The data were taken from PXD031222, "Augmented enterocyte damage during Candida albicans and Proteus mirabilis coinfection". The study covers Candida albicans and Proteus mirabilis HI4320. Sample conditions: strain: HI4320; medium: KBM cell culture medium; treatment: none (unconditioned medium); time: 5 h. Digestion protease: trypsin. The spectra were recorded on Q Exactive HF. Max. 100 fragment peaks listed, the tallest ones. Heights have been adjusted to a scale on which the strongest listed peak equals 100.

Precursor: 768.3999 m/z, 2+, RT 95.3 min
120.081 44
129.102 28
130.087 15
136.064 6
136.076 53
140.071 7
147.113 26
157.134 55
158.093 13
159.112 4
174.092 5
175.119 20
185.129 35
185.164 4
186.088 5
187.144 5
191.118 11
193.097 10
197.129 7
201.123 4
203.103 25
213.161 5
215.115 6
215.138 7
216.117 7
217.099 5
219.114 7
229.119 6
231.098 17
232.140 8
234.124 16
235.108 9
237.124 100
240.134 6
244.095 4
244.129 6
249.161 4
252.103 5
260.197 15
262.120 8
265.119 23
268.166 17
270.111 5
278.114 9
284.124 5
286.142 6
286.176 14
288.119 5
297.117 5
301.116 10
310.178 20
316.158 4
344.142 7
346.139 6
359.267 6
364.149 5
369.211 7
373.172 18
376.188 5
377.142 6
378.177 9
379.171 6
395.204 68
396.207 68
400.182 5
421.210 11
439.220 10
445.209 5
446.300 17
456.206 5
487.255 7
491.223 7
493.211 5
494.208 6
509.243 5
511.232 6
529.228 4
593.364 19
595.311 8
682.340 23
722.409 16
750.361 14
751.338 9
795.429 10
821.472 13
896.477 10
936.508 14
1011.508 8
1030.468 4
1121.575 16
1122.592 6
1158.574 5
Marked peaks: 120.081 immonium F, 129.102 y(1)-H2O, 130.087 y(1)-NH3, 147.113 y(1), 157.134 a(2), 185.129 b(2), 260.197 y(2), 268.166 b(3)-H2O, 270.111 internal TEG-H2O, 286.176 b(3), 288.119 internal TEG, 301.116 internal GQD, 346.139 internal EFS-H2O, 359.267 y(3), 364.149 internal EFS, 376.188 internal VEF, 400.182 internal GQDV, 446.300 y(4), 593.364 y(5), 722.409 y(6), 821.472 y(7), 936.508 y(8), 1121.575 y(10)
Putative peptide: ALTEGQDVEFSVIK
Certainty: confident, 99%
Chemical formula: C68H110N16O24
Precursor mass error: -1.7 ppm
Species: Proteus mirabilis
Observed mass: 1534.785 Da
Order taken from the database: A1-L2, G5-Q6
Apparently also in the isolation window: TYNFDTISGVEYK, charge 2, m/z 768.86; its peaks: 265.119 b(2), 310.178 y(2), 439.220 y(3), 595.311 y(5), 682.340 y(6), 795.429 y(7), 896.477 y(8), 1158.574 y(10)